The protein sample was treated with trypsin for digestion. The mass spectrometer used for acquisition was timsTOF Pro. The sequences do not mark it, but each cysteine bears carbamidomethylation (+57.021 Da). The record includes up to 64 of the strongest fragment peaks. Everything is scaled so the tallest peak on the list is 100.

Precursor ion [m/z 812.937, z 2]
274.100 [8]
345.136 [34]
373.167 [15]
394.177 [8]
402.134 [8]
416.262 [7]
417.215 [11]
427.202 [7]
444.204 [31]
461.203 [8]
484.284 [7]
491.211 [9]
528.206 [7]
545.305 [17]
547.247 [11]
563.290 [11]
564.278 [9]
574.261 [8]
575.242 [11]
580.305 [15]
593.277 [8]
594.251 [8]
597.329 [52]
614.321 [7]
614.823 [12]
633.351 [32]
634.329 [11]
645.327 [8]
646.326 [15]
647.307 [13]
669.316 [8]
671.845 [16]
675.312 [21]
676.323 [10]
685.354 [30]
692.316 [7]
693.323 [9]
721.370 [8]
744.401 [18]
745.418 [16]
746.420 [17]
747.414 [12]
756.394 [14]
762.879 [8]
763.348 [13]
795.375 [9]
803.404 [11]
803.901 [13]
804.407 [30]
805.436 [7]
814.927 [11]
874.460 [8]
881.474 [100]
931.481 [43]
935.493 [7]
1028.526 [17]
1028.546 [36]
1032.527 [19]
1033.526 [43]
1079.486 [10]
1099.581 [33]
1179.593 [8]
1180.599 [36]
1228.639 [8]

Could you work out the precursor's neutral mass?
1623.859 Da, the result of (m/z minus 1.00728) times 2.

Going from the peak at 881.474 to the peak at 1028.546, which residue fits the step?
Here the gap is 147.072, a match for phenylalanine (F) with its residue mass of 147.068.

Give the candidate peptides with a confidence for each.
LAVNQAFPVSNTHVK
How sure: 99%

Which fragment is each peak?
{"484.284": "y4+", "685.354": "y6+", "881.474": "y8+", "1028.546": "y9+", "1099.581": "y10+", "614.321": "y11++", "756.394": "y14++", "597.329": "b6+", "744.401": "b7+", "580.305": "b6-NH3+"}

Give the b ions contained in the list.
b6 and b7.